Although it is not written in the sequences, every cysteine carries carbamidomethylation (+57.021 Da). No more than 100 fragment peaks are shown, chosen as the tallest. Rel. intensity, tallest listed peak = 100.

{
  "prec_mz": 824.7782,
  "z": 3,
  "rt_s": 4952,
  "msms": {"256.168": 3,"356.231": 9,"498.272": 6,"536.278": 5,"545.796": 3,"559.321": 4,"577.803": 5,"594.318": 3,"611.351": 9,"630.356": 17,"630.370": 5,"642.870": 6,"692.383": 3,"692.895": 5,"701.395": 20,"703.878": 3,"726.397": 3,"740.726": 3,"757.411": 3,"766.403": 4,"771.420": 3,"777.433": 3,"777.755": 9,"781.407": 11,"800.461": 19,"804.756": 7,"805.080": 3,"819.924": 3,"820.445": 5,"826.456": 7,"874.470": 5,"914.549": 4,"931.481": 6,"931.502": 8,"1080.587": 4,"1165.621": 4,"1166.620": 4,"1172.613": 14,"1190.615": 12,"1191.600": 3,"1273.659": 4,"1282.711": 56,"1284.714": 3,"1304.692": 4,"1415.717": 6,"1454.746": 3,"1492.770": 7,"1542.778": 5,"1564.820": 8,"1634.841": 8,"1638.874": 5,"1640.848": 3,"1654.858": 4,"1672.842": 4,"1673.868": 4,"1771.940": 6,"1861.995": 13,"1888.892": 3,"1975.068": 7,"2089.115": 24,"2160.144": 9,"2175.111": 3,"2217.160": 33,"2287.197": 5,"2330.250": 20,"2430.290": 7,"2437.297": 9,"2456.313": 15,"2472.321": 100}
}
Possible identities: not identified
Precursor neutral mass: 2471.313 Da

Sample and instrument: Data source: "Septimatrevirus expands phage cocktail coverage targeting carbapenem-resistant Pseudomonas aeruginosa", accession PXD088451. Proteins extracted in SDT buffer at 95°C, FASP digestion with trypsin, peptides extracted with formic acid/acetonitrile into PEG-preloaded vials; nanoLC (RSLC, 2-column, 108 min) DDA on timsTOF HT. Peptides were produced with trypsin as the protease. Tandem mass spectra were obtained on timsTOF HT.